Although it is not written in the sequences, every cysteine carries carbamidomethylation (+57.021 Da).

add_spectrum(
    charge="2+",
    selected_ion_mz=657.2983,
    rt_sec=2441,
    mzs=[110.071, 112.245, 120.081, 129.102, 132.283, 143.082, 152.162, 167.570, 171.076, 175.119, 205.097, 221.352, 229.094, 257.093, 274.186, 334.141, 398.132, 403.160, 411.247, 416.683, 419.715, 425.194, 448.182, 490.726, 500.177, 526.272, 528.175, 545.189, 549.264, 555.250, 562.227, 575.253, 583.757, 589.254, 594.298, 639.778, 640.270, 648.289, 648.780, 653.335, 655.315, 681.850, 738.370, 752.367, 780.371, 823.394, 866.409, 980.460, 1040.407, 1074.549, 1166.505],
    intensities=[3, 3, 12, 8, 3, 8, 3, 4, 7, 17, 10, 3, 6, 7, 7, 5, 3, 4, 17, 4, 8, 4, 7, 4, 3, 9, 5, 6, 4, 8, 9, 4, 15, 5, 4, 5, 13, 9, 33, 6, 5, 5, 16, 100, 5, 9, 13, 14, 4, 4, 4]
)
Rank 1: FGENNPEDHVR (prob. 0.99)
PTMs: none; Theoretical neutral mass: 1312.5796 Da; Explained intensity: 69%; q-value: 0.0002; From protein: Adenylyl-sulfate reductase subunit alpha (aprA, A0A9E4N5I0); Protein positions: 67-77; Precursor neutral mass: 1312.582 Da; Residues the ladder does not order: none
Assigned peaks: 175.12 y1, 274.19 y2, 411.25 y3, 526.27 y4, 655.32 y5, 752.37 y6, 866.41 y7, 980.46 y8, 490.73 y8++, 555.25 y9++, 1166.51 y10, 583.76 y10++, 205.10 b2, 334.14 b3, 448.18 b4, 562.23 b5, 1040.41 b9, 425.19 y7-NH3++, 575.25 y10-NH3++, 545.19 b5-NH3, 648.29 p-H2O++, 648.78 p-NH3++, 229.09 internal-NN, 110.07 immonium H, 120.08 immonium F

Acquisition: Experimental condition: organism: Loripes orbiculatus with symbionts (Candidatus Thiodiazotropha taylori, Shewanella sp.); material: gill tissue; setting: intertidal seagrass sediment. The proteins had been digested by trypsin. The fragmentation method was HCD, and the measurements were made on Q Exactive HF.